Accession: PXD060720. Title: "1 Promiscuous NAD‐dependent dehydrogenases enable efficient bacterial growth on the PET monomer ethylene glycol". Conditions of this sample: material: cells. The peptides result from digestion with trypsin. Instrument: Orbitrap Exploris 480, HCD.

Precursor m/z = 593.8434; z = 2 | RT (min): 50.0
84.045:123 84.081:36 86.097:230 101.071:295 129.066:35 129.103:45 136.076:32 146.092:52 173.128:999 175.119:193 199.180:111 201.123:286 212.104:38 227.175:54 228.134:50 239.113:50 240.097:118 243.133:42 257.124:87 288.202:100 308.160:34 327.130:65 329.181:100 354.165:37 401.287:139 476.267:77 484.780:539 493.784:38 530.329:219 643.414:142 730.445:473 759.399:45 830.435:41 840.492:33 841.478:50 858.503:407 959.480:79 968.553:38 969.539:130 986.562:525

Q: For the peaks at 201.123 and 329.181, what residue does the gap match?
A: For a gap of 128.058, the match is glutamine (Q), with residue mass 128.059.

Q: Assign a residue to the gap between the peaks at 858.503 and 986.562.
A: The gap equals 128.059 and corresponds to glutamine (Q), which has a residue mass of 128.059.

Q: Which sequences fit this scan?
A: TVQQSLEIIR
Assignment confidence: 0.99

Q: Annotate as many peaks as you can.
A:
  84.045 imm. E-H2O
  86.097 imm. L/I
  101.071 imm. Q
  173.128 a2
  175.119 y1
  199.180 int(II-CO)
  201.123 b2
  227.175 int(II)
  228.134 int(VQ)
  243.133 int(LE)
  257.124 int(QQ)
  288.202 y2
  329.181 b3
  401.287 y3
  484.780 y8-H2O^2
  493.784 y8^2
  530.329 y4
  643.414 y5
  730.445 y6
  840.492 y7-H2O
  841.478 y7-NH3
  858.503 y7
  968.553 y8-H2O
  969.539 y8-NH3
  986.562 y8

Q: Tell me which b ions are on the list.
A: b2 and b3.

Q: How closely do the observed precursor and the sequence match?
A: Theoretical m/z 593.8431; mass error +0.4 ppm.

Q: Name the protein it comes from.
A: Protein translocase subunit SecD (secD, A1B1X3), residues 185 to 194.

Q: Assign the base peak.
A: m/z 173.128 is a2: the first 2 residues (TV), charge 1+, minus CO.